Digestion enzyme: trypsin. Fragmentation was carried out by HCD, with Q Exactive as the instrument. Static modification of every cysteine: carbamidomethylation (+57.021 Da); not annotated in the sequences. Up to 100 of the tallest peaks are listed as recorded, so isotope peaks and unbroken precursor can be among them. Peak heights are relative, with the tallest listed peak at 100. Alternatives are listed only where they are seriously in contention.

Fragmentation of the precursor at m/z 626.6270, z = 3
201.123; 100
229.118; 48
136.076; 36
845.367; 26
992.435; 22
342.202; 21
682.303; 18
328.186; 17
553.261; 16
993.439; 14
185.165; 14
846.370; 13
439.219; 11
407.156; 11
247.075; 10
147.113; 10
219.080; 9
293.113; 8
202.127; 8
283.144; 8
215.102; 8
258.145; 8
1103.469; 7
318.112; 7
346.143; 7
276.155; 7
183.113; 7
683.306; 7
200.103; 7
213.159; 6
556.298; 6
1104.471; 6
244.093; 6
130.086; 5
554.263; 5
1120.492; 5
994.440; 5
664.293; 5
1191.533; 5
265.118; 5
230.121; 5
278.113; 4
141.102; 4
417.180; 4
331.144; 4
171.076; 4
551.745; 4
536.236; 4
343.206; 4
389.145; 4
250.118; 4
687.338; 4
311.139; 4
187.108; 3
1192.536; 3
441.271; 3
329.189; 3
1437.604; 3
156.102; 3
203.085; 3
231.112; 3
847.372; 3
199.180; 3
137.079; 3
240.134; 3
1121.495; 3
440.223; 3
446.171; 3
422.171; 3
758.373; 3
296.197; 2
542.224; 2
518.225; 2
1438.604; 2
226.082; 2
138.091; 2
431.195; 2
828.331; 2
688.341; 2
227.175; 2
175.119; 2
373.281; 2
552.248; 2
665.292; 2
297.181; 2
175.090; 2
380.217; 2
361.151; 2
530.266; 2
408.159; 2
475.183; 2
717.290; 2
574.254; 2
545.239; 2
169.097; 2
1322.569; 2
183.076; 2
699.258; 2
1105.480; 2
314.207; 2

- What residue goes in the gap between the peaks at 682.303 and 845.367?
  Spacing 163.064 -> tyrosine (Y), residue mass 163.063.

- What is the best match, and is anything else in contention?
  DLIVDMAQFYENYEK
Conf.: high, 99%
Could also be: -

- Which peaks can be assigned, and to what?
  y1	147.11
y2	276.16
y3	439.22
y4	553.26
y5	682.30
y6	845.37
y7	992.44
y8	1120.49
y9	1191.53
y10	1322.57
y11	1437.60
b2	229.12
b3	342.20
b4	441.27
b5	556.30
b6	687.34
b7	758.37
y1-NH3	130.09
y2-H2O	258.15
y4-NH3	536.24
y5-H2O	664.29
y8-NH3	1103.47
y8-H2O++	551.75
a2	201.12
a3	314.21
internal MA-CO	175.09
internal IV-CO	185.17
internal VD-CO	187.11
internal LI-CO	199.18
internal AQ	200.10
internal MA	203.09
internal IV	213.16
internal VD	215.10
internal DM-CO	219.08
internal EN-H2O	226.08
internal LI	227.18
internal EN	244.09
internal DM	247.08
internal NY-CO	250.12
internal YE-CO	265.12
internal NY	278.11
internal FY-CO	283.14
internal YE	293.11
internal FY	311.14
internal DMA	318.11
internal IVD	328.19
internal MAQ	331.14
internal VDM	346.14
internal YEN-H2O	389.15
internal YEN	407.16
internal VDMA	417.18
internal DMAQ	446.17
imm Y	136.08
imm Y isotope	137.08
a2 isotope	202.13
b2 isotope	230.12
internal IVD isotope	329.19
b3 isotope	343.21
internal YEN isotope	408.16
y3 isotope	440.22
y8-H2O++ isotope	552.25
y4 isotope	554.26
y5-H2O isotope	665.29
y5 isotope	683.31
b6 isotope	688.34
y6 isotope	846.37
y6 2nd isotope	847.37
y7 isotope	993.44
y7 2nd isotope	994.44
y8-NH3 isotope	1104.47
y8-NH3 2nd isotope	1105.48
y8 isotope	1121.50
y9 isotope	1192.54
y11 isotope	1438.60

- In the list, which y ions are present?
  y1, y2, y3, y4, y5, y6, y7, y8, y9, y10 and y11.

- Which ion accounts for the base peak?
  m/z 201.123 = a2; the first 2 residues (DL), charge 1+, minus CO.

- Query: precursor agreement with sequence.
  With a calculated m/z of 626.6257, the error comes to +2.1 ppm.